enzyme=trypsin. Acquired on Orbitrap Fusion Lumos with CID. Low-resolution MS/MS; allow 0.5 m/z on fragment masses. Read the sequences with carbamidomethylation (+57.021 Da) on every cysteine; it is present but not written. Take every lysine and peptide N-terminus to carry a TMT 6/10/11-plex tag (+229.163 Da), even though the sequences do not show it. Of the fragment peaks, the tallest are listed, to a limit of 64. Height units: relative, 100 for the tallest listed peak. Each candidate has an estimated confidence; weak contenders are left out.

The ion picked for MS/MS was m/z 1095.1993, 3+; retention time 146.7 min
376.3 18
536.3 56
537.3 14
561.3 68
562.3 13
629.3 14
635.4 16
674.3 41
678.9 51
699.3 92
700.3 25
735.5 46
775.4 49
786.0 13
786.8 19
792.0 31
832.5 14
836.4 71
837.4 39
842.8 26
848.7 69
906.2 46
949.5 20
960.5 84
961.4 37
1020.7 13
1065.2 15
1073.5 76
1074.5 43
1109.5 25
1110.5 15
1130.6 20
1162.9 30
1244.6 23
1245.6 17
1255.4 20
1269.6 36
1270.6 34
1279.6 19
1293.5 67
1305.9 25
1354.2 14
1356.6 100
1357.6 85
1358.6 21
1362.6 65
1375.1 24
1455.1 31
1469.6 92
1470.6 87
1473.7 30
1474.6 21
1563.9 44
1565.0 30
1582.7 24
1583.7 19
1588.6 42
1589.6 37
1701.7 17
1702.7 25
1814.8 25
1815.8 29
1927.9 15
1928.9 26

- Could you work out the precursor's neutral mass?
  3282.576 Da, obtained as 3 × (m/z − 1.00728).

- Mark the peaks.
  376.3 y1 +K, 536.3 y2 +C, 699.3 y3 +Y, 836.4 y4 +H, 949.5 y5 +L, 1109.5 y6 +C, 1269.6 y7 +C, 635.4 y7²⁺, 1356.6 y8 +S, 678.9 y8²⁺, 1469.6 y9 +L, 735.5 y9²⁺, 1582.7 y10 +I, 792.0 y10²⁺, 848.7 y11²⁺ +L, 906.2 y12²⁺ +D, 1020.7 y14²⁺ +ND, 1162.9 y17²⁺ +LGN, 1255.4 y19²⁺ +GQ, 1305.9 y20²⁺ +T, 1362.6 y21²⁺ +I, 561.3 b3 +SED, 674.3 b4 +I, 775.4 b5 +T, 832.5 b6 +G, 960.5 b7 +Q, 1073.5 b8 +L, 1130.6 b9 +G, 1244.6 b10 +N, 1473.7 b12 +ND, 1588.6 b13 +D, 1701.7 b14 +L, 1814.8 b15 +I, 1927.9 b16 +L, 1293.5 b21²⁺, 1375.1 b22²⁺ +Y, 1455.1 b23²⁺ +C, 786.0 b13-H2O²⁺, 537.3 y2 isotope, 562.3 b3 isotope, 700.3 y3 isotope, 837.4 y4 isotope, 961.4 b7 isotope, 1074.5 b8 isotope, 1110.5 y6 isotope, 1245.6 b10 isotope, 1270.6 y7 isotope, 1357.6 y8 isotope, 1470.6 y9 isotope, 1474.6 b12 isotope, 1583.7 y10 isotope, 1589.6 b13 isotope, 1815.8 b15 isotope

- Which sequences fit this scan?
  1. SEDITGQLGNNDDLILSCCLHYCK (99%)

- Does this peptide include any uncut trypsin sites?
  No missed cleavages.

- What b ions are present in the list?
  b3, b4, b5, b6, b7, b8, b9, b10, b12, b13, b14, b15, b16, b21, b22 and b23.

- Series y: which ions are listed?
  y1, y2, y3, y4, y5, y6, y7, y8, y9, y10, y11, y12, y14, y17, y19, y20 and y21.

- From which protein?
  Telomerase-binding protein EST1A (SMG6, Q86US8), residues 1342 to 1365.